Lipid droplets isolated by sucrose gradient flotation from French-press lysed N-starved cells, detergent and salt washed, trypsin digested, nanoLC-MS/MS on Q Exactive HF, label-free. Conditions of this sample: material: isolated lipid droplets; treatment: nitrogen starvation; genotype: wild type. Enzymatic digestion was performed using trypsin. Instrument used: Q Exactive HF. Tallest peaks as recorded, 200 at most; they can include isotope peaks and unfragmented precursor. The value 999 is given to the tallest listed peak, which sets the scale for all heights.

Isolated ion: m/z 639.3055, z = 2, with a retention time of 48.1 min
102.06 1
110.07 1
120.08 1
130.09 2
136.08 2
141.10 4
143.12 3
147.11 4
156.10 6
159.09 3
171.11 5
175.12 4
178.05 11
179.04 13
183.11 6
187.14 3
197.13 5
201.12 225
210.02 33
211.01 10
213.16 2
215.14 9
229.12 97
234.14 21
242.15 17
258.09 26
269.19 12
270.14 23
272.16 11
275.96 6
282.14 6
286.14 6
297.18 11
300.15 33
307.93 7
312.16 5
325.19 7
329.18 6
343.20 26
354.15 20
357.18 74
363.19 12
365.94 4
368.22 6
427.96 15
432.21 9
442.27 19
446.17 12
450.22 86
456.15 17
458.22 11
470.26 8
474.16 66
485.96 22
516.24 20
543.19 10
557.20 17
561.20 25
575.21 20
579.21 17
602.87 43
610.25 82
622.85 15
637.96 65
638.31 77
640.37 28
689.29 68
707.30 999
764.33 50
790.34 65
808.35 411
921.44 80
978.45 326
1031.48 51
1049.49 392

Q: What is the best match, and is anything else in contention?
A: {"DIAGLTPC[+57.0215]SESK": "almost certain"}

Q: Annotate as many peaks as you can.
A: 102.06 immonium E, 130.09 y1-NH3, 143.12 internal GL-CO, 147.11 y1, 171.11 internal GL, 187.14 internal LT-CO, 197.13 internal LT-H2O, 201.12 a2, 215.14 internal LT, 229.12 b2, 234.14 y2, 242.15 internal IAG, 258.09 internal PC[+57.0215], 272.16 a3, 282.14 b3-H2O, 300.15 b3, 329.18 a4, 343.20 internal AGLT, 354.15 y6++, 357.18 b4, 363.19 y3, 432.21 y4-H2O, 442.27 a5, 446.17 internal TPC[+57.0215]S, 450.22 y4, 470.26 b5, 474.16 internal PC[+57.0215]SE, 516.24 y10-H2O++, 561.20 internal PC[+57.0215]SES, 610.25 y5, 689.29 y6-H2O, 707.30 y6, 790.34 y7-H2O, 808.35 y7, 921.44 y8, 978.45 y9, 1031.48 y10-H2O, 1049.49 y10

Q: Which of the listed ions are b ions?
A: b2, b3, b4 and b5.

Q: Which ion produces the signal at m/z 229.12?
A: The peak at m/z 229.12 is assigned to b2, which represents the first 2 residues (DI), charge 1+.